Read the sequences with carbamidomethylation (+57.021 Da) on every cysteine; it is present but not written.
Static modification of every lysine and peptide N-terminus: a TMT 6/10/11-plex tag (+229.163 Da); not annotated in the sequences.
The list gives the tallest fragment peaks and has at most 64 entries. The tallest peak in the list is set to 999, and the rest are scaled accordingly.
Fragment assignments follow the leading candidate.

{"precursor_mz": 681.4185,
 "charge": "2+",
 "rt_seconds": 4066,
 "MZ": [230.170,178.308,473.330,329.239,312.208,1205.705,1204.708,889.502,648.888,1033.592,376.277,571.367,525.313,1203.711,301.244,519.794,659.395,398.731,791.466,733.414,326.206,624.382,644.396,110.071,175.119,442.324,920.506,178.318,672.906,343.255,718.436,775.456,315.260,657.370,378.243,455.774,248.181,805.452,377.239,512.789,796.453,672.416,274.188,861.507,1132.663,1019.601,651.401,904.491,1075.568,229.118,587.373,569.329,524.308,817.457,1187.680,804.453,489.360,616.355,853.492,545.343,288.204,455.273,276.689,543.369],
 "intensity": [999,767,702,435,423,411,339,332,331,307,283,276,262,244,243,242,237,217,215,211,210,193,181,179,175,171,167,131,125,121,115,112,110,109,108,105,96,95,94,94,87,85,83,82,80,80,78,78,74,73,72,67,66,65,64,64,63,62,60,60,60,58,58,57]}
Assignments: 230.170 is cleaved tag; 473.330 is y2; 329.239 is b1; 889.502 is b6; 1033.592 is y7; 376.277 is y1; 571.367 is b3; 301.244 is a1; 791.466 is y5; 644.396 is y4; 442.324 is b2; 920.506 is y6; 672.906 is prec-NH3++; 718.436 is b4; 775.456 is b5; 672.416 is prec-H2O++; 861.507 is a6; 587.373 is y3; 543.369 is a3
First choice: VLEFGNPK (0.90)
Mods: only the fixed ones
Chemical formula: C58[13C]8H106N12[15N]2O16
Calculated mass: 1360.8120 Da
Precursor mass error: +7.6 ppm
Matched intensity: 42%
Cleavages seen: 7 of 7
Order taken from the database: none

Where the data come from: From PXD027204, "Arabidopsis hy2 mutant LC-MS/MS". The biological source of the sample is Arabidopsis thaliana. Cleavage enzyme: trypsin. Instrument: Orbitrap Fusion Lumos (fragmentation by HCD).